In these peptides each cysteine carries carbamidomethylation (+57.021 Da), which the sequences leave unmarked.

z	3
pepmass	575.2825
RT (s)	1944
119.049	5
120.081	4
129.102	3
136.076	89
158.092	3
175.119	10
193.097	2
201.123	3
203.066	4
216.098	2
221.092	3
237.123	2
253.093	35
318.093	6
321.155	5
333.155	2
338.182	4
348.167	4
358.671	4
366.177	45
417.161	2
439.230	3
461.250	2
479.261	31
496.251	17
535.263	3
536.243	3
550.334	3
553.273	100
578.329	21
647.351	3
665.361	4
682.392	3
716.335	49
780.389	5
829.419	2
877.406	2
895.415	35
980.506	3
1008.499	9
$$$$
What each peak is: 175.119 [y1], 338.182 [y2], 439.230 [y3], 496.251 [y4], 553.273 [y5], 716.335 [y6], 358.671 [y6^2], 829.419 [y7], 253.093 [b2], 366.177 [b3], 479.261 [b4], 578.329 [b5], 665.361 [b6], 780.389 [b7], 895.415 [b8], 1008.499 [b9], 158.092 [y1-17], 321.155 [y2-17], 535.263 [y5-18], 536.243 [y5-17], 348.167 [b3-18], 461.250 [b4-18], 647.351 [b6-18], 877.406 [b8-18], 550.334 [a5], 980.506 [a9], 193.097 [int(YG-28)], 203.066 [int(SD)], 216.098 [int(GGT)], 221.092 [int(YG)], 318.093 [int(SDD)], 417.161 [int(VSDD)], 136.076 [Y immonium]
What it could be:
1) DHIIVSDDLYGGTYR (99%)
Elemental formula: C76H114N20O26; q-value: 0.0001; Residues whose order the peaks leave open: D1-H2

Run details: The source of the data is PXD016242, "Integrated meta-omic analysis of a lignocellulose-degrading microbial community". Recorded for this sample: organism: SEM1b microbial consortium (Ruminiclostridium thermocellum, Coprothermobacter proteolyticus, Methanothermobacter thermautotrophicus and others); material: cells from culture; medium: spruce cellulose medium; time: 23 h. Enzyme used for proteolysis: trypsin. Spectra were recorded on Q Exactive using HCD fragmentation.